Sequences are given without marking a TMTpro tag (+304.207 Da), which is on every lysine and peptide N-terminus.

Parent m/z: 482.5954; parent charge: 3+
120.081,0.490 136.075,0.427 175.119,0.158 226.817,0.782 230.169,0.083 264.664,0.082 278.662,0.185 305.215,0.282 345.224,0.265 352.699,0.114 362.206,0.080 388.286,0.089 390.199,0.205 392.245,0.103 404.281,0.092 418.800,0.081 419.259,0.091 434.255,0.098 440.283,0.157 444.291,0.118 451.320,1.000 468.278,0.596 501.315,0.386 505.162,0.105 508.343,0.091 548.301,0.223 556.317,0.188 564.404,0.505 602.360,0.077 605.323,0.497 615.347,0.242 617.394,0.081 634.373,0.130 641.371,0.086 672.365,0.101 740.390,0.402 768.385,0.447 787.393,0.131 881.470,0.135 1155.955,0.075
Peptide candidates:
1. YFGDGTGVGLR - 99%
Elemental formula: C59[13C]7H101N15[15N]2O19
Monoisotopic mass: 1444.7635 Da
Error: +0.6 ppm
Matched intensity: 37%
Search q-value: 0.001
Residues the ladder does not order: G9-L10
Peak labels: 120.081 (imm F), 136.075 (imm Y), 175.119 (y1), 305.215 (tag ion), 345.224 (y3), 440.283 (a1), 444.291 (y4), 468.278 (b1), 501.315 (y5), 602.360 (y6), 615.347 (b2), 641.371 (y7-H2O), 672.365 (b3), 787.393 (b4)

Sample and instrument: Enzyme used for proteolysis: trypsin. Spectra were acquired on Orbitrap Fusion Lumos.